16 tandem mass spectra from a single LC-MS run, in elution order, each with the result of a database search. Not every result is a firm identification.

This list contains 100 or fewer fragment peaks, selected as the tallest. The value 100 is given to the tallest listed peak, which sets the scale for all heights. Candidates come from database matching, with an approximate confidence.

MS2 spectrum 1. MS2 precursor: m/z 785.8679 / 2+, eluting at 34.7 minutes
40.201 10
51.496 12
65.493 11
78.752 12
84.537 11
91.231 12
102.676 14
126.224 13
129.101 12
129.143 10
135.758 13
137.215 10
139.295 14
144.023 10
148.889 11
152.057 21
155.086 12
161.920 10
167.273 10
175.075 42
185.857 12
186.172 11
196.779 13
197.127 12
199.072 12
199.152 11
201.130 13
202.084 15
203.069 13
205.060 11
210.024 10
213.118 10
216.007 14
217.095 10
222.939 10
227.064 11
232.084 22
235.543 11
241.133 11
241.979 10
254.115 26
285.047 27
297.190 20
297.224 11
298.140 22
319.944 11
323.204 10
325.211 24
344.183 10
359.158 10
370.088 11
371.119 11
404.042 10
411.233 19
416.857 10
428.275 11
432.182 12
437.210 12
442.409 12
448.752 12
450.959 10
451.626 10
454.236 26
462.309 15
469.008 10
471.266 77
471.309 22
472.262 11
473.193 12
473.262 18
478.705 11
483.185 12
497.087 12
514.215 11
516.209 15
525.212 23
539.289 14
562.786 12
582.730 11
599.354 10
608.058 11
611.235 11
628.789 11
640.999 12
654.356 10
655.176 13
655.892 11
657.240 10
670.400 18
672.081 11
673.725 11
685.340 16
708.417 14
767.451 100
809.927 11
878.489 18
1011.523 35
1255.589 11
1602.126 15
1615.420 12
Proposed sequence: DSLDEDEPAKPAAGR
Match probability: 99%
Ions assigned: 767.45 = y8 | 471.27 = y5 | 1011.52 = y10 | 454.24 = y5-NH3 | 298.14 = b3-H2O | 297.19 = int(PAK) | 670.40 = y7 | 878.49 = y9-H2O | 203.07 = b2 | 448.75 = y9^2 | 1255.59 = y12 | 599.35 = y6 | 657.24 = b6-H2O

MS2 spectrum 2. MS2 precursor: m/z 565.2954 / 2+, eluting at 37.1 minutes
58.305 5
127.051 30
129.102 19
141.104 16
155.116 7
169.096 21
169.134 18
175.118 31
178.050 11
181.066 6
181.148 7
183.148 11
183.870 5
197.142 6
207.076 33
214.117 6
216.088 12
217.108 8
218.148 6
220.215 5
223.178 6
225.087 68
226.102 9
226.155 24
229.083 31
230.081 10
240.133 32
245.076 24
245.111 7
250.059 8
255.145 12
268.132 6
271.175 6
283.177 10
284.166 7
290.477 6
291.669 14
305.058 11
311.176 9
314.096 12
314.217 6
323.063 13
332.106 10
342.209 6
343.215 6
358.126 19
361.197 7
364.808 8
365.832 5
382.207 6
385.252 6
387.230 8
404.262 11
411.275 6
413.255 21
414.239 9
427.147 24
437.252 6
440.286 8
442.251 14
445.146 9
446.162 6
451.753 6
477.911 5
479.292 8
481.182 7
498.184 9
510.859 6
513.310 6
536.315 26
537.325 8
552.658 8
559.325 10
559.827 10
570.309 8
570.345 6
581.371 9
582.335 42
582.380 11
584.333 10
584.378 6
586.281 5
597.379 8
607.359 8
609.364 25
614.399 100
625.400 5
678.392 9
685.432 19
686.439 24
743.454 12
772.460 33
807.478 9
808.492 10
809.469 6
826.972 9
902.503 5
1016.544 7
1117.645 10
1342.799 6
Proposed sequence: [+42.0106]-ADESAPLTKR
Match probability: 99%
Ions assigned: 614.40 = y5 | 772.46 = y7 | 229.08 = b2 | 175.12 = y1 | 427.15 = b4-H2O | 685.43 = y6 | 358.13 = b3 | 442.25 = y8-H2O^2 | 404.26 = y3 | 498.18 = b5-H2O | 387.23 = y3-NH3 | 440.29 = int(PLTK) | 597.38 = y5-NH3 | 1016.54 = y9 | 343.22 = y6^2

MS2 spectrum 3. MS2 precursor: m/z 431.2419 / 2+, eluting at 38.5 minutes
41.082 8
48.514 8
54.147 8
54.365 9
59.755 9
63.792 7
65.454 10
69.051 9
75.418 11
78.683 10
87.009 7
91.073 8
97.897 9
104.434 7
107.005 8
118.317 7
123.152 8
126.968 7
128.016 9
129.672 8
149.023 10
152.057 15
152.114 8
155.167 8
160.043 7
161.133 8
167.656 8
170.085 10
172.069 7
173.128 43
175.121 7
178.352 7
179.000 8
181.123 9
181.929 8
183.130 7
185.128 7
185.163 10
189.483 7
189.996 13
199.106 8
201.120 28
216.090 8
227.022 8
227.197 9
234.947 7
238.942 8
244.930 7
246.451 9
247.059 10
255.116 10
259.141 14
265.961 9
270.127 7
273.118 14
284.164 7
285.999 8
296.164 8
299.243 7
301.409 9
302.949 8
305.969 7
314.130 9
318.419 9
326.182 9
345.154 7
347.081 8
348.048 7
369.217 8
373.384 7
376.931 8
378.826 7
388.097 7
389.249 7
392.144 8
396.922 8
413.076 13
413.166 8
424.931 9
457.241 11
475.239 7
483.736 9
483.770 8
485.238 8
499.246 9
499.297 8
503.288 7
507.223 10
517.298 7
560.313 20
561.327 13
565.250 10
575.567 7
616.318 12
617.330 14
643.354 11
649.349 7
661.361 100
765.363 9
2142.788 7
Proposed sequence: SITGNLTR
Match probability: 95%
Ions assigned: 661.36 = y6 | 173.13 = a2 | 201.12 = b2 | 560.31 = y5 | 273.12 = int(TGN) | 259.14 = y2-NH3 | 643.35 = y6-H2O | 503.29 = y4 | 175.12 = y1 | 284.16 = b3-H2O | 389.25 = y3

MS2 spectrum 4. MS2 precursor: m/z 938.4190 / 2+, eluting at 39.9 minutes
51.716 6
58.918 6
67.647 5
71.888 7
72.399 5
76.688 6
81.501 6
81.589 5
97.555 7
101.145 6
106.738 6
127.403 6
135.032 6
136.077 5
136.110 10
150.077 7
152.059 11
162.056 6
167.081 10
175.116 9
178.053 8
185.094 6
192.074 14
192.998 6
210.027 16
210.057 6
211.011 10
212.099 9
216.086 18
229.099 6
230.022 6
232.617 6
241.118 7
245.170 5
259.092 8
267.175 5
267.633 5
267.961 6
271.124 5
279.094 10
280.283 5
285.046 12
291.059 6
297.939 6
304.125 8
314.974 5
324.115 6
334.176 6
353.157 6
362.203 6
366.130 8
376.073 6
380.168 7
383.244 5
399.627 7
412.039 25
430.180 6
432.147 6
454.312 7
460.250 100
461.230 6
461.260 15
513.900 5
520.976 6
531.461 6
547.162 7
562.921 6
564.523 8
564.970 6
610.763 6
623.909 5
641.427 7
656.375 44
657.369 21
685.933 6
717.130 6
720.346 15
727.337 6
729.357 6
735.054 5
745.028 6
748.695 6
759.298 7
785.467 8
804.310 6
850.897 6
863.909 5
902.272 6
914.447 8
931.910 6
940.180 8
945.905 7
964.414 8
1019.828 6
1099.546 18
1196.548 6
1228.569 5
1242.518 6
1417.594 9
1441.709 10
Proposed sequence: ASYDPNEGQEEPVPSTR
Match probability: 90%
Ions assigned: 460.25 = y4 | 656.38 = y6 | 1099.55 = y10 | 720.35 = y13^2 | 175.12 = y1 | 304.13 = b3-H2O | 914.45 = y8 | 366.13 = int(SYD) | 759.30 = b7-H2O | 1228.57 = y11 | 136.08 = imm Y

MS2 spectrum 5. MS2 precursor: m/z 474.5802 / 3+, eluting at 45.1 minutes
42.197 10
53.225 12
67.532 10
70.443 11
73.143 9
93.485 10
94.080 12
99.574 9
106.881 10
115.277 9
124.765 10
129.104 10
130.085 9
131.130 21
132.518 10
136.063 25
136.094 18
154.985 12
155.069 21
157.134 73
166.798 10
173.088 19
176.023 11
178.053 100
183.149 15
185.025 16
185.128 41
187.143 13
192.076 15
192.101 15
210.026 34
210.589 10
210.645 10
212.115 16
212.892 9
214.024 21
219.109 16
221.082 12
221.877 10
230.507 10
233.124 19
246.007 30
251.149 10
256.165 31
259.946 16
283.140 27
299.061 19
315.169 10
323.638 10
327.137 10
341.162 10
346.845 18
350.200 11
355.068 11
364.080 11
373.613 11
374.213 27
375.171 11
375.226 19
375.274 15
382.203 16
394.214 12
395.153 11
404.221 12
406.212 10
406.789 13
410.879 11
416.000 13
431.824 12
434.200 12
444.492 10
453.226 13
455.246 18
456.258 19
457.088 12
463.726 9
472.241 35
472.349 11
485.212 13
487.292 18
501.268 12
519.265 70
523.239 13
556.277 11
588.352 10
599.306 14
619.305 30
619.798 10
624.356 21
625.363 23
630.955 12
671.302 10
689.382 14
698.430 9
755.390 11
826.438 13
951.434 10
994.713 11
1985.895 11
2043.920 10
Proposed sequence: ALAEPNAMHLAQR
Match probability: 99%
Ions assigned: 157.13 = a2 | 519.27 = y9^2 | 185.13 = b2 | 256.17 = b3 | 619.31 = y11^2 | 374.21 = y3 | 283.14 = int(PNA) | 624.36 = y5 | 487.29 = y4 | 453.23 = int(AMHL) | 826.44 = y7 | 755.39 = y6

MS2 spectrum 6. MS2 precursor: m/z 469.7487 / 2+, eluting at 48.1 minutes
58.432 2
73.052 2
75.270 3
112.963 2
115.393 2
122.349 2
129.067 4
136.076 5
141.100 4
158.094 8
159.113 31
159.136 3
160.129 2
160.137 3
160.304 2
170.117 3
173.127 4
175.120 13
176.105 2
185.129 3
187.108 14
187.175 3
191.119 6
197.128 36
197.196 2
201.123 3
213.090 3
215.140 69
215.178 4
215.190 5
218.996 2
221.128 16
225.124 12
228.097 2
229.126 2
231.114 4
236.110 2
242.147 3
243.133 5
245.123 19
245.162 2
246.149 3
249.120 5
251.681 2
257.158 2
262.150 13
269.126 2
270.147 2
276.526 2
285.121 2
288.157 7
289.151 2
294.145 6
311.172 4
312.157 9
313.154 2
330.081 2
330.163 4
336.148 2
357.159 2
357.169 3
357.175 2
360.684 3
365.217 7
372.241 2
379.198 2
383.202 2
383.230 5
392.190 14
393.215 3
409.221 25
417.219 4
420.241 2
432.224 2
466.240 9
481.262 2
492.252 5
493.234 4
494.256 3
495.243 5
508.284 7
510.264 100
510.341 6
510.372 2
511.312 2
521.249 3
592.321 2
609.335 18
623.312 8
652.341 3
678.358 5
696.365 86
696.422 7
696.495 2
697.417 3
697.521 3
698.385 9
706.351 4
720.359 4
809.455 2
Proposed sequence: EISVTFSR
Match probability: 99%
Ions assigned: 510.26 = y4 | 696.37 = y6 | 215.14 = a2 | 159.11 = int(SV-CO) | 409.22 = y3 | 245.12 = y2-NH3 | 609.34 = y5 | 221.13 = int(TF-CO) | 392.19 = y3-NH3 | 187.11 = int(SV) | 262.15 = y2 | 175.12 = y1 | 225.12 = b2-H2O | 312.16 = b3-H2O | 158.09 = y1-NH3 | 288.16 = int(SVT) | 678.36 = y6-H2O | 249.12 = int(TF) | 243.13 = b2 | 492.25 = y4-H2O | 173.13 = int(IS-CO) | 330.16 = b3 | 231.11 = int(TF-H2O) | 493.23 = y4-NH3 | 201.12 = int(IS) | 809.46 = y7 | 270.15 = int(SVT-H2O)

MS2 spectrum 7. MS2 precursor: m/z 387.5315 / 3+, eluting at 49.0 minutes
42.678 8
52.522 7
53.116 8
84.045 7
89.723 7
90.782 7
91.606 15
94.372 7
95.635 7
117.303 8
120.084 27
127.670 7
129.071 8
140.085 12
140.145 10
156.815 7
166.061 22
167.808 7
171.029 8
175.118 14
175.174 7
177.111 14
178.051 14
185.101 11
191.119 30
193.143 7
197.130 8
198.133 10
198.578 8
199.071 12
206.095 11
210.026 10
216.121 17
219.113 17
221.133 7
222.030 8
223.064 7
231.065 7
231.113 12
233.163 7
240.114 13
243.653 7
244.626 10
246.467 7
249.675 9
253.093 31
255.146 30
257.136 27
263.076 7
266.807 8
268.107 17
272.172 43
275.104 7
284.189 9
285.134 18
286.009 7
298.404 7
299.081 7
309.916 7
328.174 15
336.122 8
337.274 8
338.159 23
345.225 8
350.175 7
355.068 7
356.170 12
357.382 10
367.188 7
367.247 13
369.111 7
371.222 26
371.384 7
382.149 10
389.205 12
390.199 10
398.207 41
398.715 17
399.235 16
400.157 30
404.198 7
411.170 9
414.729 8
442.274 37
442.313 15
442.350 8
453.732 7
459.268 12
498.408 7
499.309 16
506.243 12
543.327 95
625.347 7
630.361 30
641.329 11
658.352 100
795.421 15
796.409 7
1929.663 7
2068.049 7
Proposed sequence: FAFHDTGLPR
Match probability: 99%
Ions assigned: 658.35 = y6 | 543.33 = y5 | 272.17 = y2 | 398.21 = y7^2 | 442.27 = y4 | 191.12 = a2 | 255.15 = y2-NH3 | 120.08 = imm F | 219.11 = b2 | 795.42 = y7 | 175.12 = y1 | 367.25 = y3-H2O | 356.17 = int(AFH) | 389.21 = y7-H2O^2 | 641.33 = y6-NH3

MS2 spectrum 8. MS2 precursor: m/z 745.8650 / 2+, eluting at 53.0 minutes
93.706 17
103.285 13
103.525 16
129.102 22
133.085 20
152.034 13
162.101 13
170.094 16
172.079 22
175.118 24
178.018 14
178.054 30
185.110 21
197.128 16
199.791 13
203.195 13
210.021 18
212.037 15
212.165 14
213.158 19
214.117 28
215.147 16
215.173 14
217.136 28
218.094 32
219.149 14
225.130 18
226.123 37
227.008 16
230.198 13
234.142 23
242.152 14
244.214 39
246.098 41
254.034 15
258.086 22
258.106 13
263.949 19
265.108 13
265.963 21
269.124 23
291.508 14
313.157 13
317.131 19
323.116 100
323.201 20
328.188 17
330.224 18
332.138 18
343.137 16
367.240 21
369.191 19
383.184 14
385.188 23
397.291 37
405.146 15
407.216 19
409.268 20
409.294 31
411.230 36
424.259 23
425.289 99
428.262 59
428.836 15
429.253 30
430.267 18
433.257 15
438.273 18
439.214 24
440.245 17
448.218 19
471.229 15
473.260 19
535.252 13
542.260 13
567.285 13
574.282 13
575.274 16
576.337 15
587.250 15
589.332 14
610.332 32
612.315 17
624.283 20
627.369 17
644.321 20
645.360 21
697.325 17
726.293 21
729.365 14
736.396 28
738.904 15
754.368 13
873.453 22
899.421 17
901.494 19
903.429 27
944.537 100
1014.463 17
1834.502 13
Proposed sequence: NMAMGIHFQNLSK
Match probability: 90%
Ions assigned: 218.09 = a2 | 736.40 = y6 | 234.14 = y2 | 129.10 = y1-H2O | 873.45 = y7 | 317.13 = b3 | 589.33 = y5

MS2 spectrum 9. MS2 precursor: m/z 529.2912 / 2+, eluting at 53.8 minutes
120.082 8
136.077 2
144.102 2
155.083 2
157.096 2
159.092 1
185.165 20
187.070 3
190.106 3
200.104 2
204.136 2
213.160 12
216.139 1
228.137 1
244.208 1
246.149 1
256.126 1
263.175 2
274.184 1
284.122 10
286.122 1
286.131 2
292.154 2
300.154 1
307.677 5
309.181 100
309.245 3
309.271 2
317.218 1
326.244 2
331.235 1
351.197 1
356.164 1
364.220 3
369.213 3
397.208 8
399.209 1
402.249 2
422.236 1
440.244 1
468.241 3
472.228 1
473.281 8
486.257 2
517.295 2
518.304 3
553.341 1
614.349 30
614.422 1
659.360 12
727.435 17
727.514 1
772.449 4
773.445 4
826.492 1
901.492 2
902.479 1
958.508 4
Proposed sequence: VGELWAQVR
Match probability: 90%
Ions assigned: 659.36 = y5 | 473.28 = y4 | 772.45 = y6 | 958.51 = y8 | 157.10 = b2 | 901.49 = y7 | 402.25 = y3 | 274.18 = y2 | 159.09 = imm W

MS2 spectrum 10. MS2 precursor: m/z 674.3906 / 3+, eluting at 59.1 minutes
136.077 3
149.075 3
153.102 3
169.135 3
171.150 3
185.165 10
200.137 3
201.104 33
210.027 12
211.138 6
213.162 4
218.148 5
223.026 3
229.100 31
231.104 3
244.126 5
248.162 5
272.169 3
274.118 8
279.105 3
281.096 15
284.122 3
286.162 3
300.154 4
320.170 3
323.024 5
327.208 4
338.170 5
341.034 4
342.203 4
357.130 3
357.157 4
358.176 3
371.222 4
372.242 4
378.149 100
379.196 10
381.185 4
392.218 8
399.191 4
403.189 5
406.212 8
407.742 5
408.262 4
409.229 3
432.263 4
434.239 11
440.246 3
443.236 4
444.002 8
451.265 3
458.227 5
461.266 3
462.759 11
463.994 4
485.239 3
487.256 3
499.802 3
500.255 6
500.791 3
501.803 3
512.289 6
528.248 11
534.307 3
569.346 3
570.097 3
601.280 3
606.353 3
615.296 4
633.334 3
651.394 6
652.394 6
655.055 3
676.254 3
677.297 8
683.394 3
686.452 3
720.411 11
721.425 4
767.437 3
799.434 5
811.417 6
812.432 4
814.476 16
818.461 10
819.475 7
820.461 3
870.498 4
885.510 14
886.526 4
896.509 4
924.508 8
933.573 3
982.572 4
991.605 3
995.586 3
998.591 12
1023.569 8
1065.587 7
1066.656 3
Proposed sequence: GAGRLPVC[+57.0215]IVLAPTRELAK
Match probability: 90%
Ions assigned: 814.48 = y7 | 885.51 = y8 | 998.59 = y9 | 462.76 = b9^2 | 1023.57 = b10 | 924.51 = b9 | 406.21 = b8^2 | 512.29 = b10^2 | 811.42 = b8 | 651.39 = b7 | 407.74 = y7^2 | 218.15 = y2 | 896.51 = a9 | 982.57 = y18^2 | 499.80 = y9^2 | 534.31 = b6-H2O | 200.14 = y2-H2O

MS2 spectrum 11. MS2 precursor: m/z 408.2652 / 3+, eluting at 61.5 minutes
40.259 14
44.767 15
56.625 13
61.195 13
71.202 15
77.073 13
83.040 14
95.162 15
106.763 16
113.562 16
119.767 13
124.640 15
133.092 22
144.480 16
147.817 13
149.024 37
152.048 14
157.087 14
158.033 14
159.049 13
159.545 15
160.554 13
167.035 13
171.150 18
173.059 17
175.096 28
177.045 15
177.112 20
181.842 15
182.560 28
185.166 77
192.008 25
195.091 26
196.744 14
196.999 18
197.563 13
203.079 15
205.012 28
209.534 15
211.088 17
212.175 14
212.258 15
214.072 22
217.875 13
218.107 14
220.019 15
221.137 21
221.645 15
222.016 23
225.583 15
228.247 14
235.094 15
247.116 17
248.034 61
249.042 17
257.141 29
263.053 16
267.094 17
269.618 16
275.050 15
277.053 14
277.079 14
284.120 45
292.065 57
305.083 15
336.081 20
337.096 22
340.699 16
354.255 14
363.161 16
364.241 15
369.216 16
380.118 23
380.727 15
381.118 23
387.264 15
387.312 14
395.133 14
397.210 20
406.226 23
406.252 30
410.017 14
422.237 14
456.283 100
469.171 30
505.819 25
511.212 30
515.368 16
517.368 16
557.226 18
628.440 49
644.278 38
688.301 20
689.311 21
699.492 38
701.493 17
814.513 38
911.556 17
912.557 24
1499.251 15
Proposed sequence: LVVPDALKVLR
Match probability: 99%
Ions assigned: 456.28 = y8^2 | 185.17 = a2 | 628.44 = y5 | 699.49 = y6 | 814.51 = y7 | 505.82 = y9^2 | 911.56 = y8 | 515.37 = y4 | 387.26 = y3

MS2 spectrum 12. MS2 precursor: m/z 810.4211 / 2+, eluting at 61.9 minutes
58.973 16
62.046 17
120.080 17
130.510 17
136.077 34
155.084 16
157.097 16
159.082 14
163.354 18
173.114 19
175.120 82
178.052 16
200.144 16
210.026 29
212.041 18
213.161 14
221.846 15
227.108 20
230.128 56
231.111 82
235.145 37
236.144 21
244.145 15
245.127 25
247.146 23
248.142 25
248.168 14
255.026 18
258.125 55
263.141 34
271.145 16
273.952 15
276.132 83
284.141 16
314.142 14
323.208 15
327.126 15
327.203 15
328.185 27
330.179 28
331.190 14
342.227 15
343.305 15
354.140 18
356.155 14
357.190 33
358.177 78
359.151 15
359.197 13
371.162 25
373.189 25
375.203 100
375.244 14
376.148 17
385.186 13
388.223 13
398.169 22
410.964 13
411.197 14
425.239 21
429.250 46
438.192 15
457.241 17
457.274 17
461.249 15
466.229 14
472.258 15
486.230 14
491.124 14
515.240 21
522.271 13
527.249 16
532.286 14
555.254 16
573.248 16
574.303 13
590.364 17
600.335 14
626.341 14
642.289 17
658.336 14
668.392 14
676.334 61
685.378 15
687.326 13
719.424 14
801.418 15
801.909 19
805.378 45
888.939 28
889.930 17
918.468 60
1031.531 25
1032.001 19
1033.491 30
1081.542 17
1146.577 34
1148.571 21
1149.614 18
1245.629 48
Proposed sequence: QFVVLDLESGAAQSR
Match probability: 99%
Ions assigned: 375.20 = b3 | 276.13 = b2 | 175.12 = y1 | 358.18 = b3-NH3 | 676.33 = y7 | 918.47 = y9 | 258.13 = b2-H2O | 1245.63 = y12 | 805.38 = y8 | 1146.58 = y11 | 357.19 = b3-H2O | 1033.49 = y10 | 328.19 = int(VLD) | 248.14 = a2 | 1031.53 = b9 | 245.13 = y2-NH3 | 373.19 = y3-NH3 | 801.91 = parent-NH3^2 | 457.24 = b4-NH3 | 120.08 = imm F | 461.25 = y4 | 801.42 = parent-H2O^2 | 244.15 = y2-H2O | 658.34 = y7-H2O | 532.29 = y5

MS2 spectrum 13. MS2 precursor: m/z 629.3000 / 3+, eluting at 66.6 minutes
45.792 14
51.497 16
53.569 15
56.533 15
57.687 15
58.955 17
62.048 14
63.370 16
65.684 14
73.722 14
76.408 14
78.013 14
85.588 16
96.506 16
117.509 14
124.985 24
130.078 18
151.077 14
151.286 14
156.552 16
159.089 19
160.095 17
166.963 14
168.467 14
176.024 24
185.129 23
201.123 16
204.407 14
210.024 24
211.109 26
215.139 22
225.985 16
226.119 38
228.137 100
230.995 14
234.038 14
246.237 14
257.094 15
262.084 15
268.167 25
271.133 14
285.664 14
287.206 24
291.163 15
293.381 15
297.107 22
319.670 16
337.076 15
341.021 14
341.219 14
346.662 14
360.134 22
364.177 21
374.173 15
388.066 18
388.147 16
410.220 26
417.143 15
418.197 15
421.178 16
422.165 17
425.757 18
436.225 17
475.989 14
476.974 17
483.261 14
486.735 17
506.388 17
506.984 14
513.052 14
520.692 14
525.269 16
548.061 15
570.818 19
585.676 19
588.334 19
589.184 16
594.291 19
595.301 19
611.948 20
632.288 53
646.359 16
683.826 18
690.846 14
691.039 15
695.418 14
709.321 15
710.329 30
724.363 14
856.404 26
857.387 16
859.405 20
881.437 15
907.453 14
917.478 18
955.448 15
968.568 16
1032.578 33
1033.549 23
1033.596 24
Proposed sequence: EYVQPQWVFDSANFR
Match probability: 90%
Ions assigned: 856.40 = y7 | 364.18 = a3 | 159.09 = imm W | 594.29 = y5 | 683.83 = y11^2 | 436.23 = y3 | 374.17 = b3-H2O | 709.32 = y6 | 955.45 = y8

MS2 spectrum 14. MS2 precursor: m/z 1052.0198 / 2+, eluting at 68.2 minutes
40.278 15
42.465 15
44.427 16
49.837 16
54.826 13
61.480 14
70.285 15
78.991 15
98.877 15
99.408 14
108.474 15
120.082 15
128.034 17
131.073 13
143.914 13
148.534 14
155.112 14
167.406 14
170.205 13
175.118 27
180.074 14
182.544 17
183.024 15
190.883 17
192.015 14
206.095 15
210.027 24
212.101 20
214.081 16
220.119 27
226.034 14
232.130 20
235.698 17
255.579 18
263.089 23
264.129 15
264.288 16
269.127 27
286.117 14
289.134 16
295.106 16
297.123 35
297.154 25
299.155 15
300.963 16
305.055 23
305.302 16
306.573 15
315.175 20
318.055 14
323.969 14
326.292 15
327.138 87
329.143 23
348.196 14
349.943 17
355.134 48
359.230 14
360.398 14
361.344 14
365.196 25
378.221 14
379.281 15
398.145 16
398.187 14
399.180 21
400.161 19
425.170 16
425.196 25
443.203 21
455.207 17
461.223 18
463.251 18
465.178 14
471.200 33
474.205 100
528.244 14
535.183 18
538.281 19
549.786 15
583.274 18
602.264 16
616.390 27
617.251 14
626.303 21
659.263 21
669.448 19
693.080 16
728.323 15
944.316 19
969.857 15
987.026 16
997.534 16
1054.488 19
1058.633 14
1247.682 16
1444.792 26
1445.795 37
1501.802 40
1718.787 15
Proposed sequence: MPGGMGAGPTGMETVLLVGTAR
Match probability: 60%
Ions assigned: 1501.80 = y15 | 1445.80 = y14+i | 175.12 = y1 | 1444.79 = y14 | 659.26 = b8 | 286.12 = b3 | 1058.63 = y10

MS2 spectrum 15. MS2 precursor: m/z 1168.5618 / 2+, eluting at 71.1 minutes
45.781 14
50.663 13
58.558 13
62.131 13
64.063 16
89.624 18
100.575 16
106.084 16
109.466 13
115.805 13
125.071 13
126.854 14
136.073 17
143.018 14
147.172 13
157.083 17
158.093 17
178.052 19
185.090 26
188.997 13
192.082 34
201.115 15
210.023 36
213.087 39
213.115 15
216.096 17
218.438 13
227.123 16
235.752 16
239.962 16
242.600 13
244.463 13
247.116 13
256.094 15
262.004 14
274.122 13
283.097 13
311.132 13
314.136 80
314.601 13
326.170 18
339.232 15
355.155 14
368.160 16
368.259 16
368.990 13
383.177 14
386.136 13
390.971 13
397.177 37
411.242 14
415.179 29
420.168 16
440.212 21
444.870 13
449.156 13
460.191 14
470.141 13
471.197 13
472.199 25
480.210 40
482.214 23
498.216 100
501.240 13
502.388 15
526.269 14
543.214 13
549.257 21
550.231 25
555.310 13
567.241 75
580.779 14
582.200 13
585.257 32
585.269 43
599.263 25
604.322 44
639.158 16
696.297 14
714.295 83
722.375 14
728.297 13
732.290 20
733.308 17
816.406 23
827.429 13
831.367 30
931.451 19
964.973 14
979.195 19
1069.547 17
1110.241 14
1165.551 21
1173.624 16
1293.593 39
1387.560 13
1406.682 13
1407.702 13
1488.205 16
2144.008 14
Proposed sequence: [+42.0106]-AAETTSEVVIESFNPDLSADAK
Match probability: 90%
Ions assigned: 498.22 = b5-H2O | 714.30 = b7-H2O | 314.14 = b3 | 604.32 = y6 | 1293.59 = y12 | 397.18 = b4-H2O | 585.26 = b6-H2O | 831.37 = b8 | 415.18 = b4 | 185.09 = b2 | 599.26 = int(PDLSAD) | 816.41 = y8 | 440.21 = int(NPDL) | 732.29 = b7 | 326.17 = int(PDL) | 1406.68 = b13

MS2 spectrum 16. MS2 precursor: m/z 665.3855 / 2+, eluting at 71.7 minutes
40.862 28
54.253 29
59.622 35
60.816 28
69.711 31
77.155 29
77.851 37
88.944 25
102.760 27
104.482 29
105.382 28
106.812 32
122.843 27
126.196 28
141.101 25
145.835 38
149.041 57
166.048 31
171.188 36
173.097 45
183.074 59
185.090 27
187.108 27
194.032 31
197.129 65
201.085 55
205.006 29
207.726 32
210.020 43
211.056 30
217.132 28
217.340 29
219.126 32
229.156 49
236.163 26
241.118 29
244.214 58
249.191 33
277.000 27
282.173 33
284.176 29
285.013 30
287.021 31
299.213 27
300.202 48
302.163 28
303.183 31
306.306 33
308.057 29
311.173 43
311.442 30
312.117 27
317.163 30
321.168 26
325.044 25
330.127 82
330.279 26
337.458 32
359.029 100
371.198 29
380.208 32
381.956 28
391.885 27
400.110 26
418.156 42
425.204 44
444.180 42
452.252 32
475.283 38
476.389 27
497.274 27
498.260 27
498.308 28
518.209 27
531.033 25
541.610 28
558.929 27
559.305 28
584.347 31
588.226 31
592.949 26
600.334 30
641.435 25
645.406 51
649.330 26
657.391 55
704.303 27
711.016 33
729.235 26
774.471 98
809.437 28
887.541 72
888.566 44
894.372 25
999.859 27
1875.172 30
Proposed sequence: EAELLSVITNLK
Match probability: 90%
Ions assigned: 774.47 = y7 | 330.13 = b3 | 887.54 = y8 | 183.07 = b2-H2O | 201.09 = b2 | 425.20 = b4-H2O | 475.28 = y4 | 312.12 = b3-H2O

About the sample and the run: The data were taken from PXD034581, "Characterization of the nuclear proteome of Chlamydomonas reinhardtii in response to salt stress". Species of origin: Chlamydomonas reinhardtii. The study examines how the green alga Chlamydomonas reinhardtii adapts to moderate salt stress, which raises neutral lipid content without slowing growth. Exponential-phase cultures were given 0.1 M NaCl or plain TAP medium for 24 hours, and the nuclear proteome was compared in three biological replicates per condition. Experimental condition: strain: CC-503 cw92 mt+; material: cells; extract: nuclear proteins; medium: TAP medium; time: 24 h. Proteolysis: trypsin. The spectra were recorded on maXis.